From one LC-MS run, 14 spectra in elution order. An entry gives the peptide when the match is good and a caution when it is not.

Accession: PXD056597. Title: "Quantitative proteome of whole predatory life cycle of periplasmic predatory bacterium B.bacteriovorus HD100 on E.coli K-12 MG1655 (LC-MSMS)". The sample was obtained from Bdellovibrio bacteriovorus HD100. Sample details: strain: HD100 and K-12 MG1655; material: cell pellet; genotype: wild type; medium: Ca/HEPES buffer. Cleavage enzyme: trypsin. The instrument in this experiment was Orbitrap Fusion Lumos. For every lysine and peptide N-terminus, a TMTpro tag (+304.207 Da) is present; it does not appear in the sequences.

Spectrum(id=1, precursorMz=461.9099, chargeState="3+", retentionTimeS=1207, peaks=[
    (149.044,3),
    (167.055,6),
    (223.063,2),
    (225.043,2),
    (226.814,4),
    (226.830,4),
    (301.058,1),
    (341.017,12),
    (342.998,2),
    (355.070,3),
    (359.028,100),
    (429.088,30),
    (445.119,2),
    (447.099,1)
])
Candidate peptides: unidentified

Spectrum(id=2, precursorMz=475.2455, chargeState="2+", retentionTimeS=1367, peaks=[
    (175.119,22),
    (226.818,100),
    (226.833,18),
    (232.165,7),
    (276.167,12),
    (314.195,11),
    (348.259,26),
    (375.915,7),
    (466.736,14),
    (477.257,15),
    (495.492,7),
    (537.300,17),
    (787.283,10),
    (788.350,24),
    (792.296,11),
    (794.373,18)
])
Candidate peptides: unknown

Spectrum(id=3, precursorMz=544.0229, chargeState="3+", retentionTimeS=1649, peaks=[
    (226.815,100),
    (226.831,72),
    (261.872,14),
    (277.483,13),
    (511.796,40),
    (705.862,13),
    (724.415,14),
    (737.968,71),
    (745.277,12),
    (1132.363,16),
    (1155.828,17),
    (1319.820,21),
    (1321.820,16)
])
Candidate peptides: unassigned

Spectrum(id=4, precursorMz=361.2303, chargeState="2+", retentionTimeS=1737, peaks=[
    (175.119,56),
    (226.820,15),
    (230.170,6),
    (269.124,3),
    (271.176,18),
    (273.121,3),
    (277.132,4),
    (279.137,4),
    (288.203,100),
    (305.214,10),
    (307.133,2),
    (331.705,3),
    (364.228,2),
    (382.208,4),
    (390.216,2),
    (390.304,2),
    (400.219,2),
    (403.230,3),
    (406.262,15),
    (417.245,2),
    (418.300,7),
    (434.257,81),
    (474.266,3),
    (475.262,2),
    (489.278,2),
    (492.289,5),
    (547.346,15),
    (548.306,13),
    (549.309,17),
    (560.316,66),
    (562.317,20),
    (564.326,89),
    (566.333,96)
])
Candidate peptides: unidentified

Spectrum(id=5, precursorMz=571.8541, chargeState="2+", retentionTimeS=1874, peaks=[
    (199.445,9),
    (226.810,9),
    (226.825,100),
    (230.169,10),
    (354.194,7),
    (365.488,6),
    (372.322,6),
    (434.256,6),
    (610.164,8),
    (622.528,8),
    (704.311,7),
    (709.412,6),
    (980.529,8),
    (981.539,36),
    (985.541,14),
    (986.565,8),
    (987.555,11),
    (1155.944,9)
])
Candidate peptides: unassigned

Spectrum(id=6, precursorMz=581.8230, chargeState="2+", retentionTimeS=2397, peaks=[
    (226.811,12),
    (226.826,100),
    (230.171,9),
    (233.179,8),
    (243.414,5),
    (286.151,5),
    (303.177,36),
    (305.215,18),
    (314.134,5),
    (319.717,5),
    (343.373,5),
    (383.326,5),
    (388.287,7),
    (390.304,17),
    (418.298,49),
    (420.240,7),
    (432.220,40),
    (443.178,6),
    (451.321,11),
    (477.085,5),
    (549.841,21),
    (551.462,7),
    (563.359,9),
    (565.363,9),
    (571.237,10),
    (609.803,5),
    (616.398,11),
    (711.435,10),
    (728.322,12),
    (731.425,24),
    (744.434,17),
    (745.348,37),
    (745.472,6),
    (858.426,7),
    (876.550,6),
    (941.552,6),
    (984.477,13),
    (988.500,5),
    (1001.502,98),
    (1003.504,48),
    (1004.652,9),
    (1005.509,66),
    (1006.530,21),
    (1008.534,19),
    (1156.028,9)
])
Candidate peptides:
* LPTDEQR (0.35)
Ions assigned: 286.151 [y2-17]; 303.177 [y2]; 305.215 [cleaved tag]; 314.134 [internal-PTD]; 390.304 [a1]; 418.298 [b1]; 432.220 [y3]; 443.178 [internal-PTDE]; 571.237 [internal-PTDEQ]; 616.398 [b3]; 728.322 [y6-17]; 731.425 [b4]; 745.348 [y6]

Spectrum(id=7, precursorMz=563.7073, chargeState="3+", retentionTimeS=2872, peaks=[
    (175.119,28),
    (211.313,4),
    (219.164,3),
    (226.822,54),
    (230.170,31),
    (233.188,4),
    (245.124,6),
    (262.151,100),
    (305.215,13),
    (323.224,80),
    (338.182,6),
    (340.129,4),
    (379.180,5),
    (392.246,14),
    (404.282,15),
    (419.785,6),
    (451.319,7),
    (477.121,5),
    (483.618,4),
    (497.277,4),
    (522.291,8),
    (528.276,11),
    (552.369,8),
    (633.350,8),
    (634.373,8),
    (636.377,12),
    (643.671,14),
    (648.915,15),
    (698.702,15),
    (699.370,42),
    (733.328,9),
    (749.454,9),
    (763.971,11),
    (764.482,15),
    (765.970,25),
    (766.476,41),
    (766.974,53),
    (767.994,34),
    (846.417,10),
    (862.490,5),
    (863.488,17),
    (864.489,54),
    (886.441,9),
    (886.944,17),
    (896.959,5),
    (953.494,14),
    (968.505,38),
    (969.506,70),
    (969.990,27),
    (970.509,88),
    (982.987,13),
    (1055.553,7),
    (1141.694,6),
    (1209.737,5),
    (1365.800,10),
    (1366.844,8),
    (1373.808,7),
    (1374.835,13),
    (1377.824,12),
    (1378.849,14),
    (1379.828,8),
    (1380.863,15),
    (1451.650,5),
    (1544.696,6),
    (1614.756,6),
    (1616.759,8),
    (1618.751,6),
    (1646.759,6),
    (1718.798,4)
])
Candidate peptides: none found

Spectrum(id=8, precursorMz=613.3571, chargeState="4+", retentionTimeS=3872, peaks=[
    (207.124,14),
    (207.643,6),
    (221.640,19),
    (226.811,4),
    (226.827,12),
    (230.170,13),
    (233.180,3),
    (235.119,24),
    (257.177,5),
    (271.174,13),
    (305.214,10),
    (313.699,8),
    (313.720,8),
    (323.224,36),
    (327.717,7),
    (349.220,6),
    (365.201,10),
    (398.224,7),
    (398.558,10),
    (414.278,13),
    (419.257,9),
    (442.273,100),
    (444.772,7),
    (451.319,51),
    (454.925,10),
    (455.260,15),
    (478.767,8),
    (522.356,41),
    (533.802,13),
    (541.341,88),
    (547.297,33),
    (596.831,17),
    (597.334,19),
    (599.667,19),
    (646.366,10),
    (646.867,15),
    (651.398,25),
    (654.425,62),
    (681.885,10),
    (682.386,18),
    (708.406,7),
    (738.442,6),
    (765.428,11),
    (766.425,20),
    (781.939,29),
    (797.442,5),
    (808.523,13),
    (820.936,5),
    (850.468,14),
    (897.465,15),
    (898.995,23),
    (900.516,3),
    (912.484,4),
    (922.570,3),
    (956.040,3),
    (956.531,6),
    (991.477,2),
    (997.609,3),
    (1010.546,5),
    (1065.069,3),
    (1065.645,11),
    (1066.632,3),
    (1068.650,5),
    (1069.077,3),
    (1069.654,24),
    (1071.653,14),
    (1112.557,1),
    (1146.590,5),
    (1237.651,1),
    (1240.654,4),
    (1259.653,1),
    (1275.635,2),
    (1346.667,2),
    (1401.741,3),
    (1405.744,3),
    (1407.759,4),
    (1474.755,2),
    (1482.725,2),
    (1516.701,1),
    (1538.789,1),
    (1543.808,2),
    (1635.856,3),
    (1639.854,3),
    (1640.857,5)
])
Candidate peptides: no reliable match

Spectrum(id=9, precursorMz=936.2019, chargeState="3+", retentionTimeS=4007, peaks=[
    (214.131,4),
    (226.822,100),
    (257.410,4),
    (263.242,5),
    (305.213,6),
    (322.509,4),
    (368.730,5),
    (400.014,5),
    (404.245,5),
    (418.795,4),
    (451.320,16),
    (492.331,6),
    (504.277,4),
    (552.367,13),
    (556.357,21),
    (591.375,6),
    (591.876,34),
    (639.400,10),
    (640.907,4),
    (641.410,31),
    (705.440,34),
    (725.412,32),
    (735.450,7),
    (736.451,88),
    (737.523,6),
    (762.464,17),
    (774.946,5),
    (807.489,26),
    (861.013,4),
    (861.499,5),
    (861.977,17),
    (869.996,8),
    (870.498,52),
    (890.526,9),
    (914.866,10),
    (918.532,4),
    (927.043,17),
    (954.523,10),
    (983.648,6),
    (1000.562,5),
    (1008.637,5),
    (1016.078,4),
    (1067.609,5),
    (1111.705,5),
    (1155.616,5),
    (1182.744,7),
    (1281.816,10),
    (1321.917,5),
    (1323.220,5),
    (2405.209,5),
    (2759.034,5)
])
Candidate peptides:
* KVFQAVQNTDLM[Oxidation]APSTK (0.99)
Molecular formula: C106[13C]21H211N25[15N]6O36S
Precursor error: -1.5 ppm
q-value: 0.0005
Organism: Bdellovibrio bacteriovorus
Residues whose order the peaks leave open: T9-D10
Ions assigned: 305.213 [cleaved tag]; 368.730 [y4(2+)]; 404.245 [y5(2+)]; 418.795 [b2(2+)]; 451.320 [y1]; 492.331 [b3(2+)]; 552.367 [y2]; 556.357 [b4(2+)]; 591.876 [b5(2+)]; 639.400 [y3]; 641.410 [b6(2+)]; 705.440 [b7(2+)]; 736.451 [y4]; 737.523 [b1]; 762.464 [b8(2+)]; 807.489 [y5]; 861.499 [b10-18(2+)]; 861.977 [b10-17(2+)]; 870.498 [b10(2+)]; 890.526 [y6-64]; 914.866 [prec-64(3+)]; 918.532 [b11-17(2+)]; 927.043 [b11(2+)]; 954.523 [y6]; 983.648 [b3]; 1000.562 [b12(2+)]; 1067.609 [y7]; 1111.705 [b4]; 1182.744 [b5]; 1281.816 [b6]

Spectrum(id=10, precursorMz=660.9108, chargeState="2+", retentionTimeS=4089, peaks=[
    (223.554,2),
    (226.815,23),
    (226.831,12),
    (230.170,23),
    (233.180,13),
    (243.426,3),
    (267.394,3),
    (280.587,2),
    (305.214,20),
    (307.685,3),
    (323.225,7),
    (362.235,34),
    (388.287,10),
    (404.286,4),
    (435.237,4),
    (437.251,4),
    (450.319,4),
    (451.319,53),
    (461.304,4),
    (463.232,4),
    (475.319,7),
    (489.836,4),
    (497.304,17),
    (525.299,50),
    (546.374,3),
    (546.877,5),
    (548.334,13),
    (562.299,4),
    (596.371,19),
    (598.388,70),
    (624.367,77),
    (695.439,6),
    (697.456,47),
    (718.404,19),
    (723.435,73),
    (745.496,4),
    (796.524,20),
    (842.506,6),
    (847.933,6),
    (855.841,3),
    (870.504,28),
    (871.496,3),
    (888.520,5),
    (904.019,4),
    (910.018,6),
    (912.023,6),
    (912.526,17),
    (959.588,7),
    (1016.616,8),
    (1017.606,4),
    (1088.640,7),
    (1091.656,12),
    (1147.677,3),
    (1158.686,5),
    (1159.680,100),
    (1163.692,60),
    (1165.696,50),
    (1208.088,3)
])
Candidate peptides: no peptide assigned

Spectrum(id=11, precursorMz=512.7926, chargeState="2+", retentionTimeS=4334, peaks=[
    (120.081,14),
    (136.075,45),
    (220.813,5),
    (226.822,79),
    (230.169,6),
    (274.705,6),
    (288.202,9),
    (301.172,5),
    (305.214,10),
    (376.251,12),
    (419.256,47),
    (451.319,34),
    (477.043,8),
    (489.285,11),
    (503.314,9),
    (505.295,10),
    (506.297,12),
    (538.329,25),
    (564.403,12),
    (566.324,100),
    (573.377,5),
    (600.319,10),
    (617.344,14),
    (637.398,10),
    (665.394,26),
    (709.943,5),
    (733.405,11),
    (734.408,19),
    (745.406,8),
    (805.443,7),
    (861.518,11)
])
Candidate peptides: no reliable match

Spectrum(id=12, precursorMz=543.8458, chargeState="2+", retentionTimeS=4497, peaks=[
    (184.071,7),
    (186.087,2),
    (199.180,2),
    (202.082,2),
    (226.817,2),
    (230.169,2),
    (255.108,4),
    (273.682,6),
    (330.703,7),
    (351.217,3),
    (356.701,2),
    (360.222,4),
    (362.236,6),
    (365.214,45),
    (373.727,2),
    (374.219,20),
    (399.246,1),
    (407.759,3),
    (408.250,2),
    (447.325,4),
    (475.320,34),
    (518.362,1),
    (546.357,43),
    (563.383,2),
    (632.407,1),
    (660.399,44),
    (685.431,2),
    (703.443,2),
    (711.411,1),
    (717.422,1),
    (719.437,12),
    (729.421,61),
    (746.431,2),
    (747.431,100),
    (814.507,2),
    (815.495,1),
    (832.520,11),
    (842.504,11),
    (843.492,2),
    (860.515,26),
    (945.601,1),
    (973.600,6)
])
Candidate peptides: no peptide assigned

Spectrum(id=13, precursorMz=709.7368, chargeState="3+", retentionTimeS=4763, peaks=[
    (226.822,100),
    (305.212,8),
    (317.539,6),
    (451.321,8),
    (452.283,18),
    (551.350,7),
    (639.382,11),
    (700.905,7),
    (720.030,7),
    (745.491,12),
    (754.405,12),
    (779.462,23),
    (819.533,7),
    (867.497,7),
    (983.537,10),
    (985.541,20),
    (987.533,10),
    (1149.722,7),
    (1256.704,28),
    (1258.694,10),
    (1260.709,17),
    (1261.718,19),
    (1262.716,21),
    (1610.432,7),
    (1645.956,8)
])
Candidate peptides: no reliable match

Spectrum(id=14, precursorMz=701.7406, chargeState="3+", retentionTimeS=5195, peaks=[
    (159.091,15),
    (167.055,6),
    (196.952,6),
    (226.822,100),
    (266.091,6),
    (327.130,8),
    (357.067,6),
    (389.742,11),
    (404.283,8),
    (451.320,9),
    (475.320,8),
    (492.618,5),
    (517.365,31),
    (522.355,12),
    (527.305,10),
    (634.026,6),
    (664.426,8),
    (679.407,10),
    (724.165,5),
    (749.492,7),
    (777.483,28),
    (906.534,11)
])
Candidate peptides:
* AVFGVQFSDALAAAK (0.90)
Molecular formula: C85[13C]14H157N19[15N]4O26
Precursor error: -1.0 ppm
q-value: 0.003
Organism: Bdellovibrio bacteriovorus
Residues whose order the peaks leave open: A1-V2, F3-G4, V5-Q6, F7-L11
Ions assigned: 451.320 [y1]; 475.320 [b2]; 522.355 [y2]; 664.426 [y4]; 679.407 [b4]; 906.534 [b6]